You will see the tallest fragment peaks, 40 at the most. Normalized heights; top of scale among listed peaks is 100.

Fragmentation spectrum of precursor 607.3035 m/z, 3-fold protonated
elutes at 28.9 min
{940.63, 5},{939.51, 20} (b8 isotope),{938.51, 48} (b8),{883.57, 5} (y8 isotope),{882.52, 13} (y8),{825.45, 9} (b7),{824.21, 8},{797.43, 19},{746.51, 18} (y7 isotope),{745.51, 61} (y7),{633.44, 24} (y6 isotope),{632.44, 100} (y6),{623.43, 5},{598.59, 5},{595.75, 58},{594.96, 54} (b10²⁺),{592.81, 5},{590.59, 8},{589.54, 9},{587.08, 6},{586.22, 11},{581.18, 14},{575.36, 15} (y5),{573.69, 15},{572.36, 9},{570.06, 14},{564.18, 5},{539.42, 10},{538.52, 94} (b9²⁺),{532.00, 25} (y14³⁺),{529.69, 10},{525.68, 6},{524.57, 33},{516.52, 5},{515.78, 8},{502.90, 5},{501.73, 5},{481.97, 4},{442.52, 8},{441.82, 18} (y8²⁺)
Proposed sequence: LNSH(cam)MNALHLGSQANR (0.15); or (cam)-LNSHMNALHLGSQANR (0.15); or LNSHM(cam)NALHLGSQANR (0.10)
Measured neutral mass: 1818.889 Da

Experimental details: organism=Homo sapiens. Sample conditions: genotype: G6PD site-specific acetyl-lysine K432; extract: in-gel trypsin digest of G6PD band. The proteins underwent trypsin digestion. Mass spectrometer LTQ Orbitrap, fragmentation CID. Fragment masses are of low resolution, good to about 0.5 m/z.